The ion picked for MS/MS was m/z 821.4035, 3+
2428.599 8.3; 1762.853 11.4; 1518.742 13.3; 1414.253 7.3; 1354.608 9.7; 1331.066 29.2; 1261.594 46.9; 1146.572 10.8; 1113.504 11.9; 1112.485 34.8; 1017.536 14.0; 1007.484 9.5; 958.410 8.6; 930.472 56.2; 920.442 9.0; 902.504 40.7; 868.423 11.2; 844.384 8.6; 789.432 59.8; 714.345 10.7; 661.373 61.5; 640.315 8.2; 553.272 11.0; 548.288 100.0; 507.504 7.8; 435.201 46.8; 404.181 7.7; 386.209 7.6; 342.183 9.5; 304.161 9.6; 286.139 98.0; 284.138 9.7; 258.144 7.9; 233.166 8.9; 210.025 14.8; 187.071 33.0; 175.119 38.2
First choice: ADVYPGPPFGSLDEDLQILMER
Confidence in the match: 99%
Alternative assignments: none close
Monoisotopic mass: 2461.1835 Da | Error: +2.1 ppm | Intensity explained: 77% | Bonds covered: 16 of 21 | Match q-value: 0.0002 | Protein match: Mitochondrial acidic protein MAM33 (BJF96_g5772, A0A2J8C1J4)
Peak identities: y1 = 175.119 | b2 = 187.071 | a3 = 258.144 | b3 = 286.139 | y2 = 304.161 | internal PPF = 342.183 | y6-H2O++ = 386.209 | y3 = 435.201 | y4 = 548.288 | internal PGPPFG = 553.272 | y5 = 661.373 | y6 = 789.432 | y7 = 902.504 | y16++ = 930.472 | y18++ = 1007.484 | y8 = 1017.536 | y9 = 1146.572 | y10 = 1261.594 | y13 = 1518.742 | y15 = 1762.853

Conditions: Species sampled: Verticillium dahliae JR2. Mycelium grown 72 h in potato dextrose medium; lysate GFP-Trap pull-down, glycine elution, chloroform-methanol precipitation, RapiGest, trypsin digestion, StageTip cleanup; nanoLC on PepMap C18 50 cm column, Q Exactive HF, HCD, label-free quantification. Recorded for this sample: strain: JR2; material: mycelium; medium: potato dextrose medium; time: 72 h growth; extract: GFP-Trap affinity pull-down. enzyme=trypsin. MS/MS acquired on Q Exactive HF. Processing: isotope clusters collapsed and converted to charge 1; other peaks left as measured.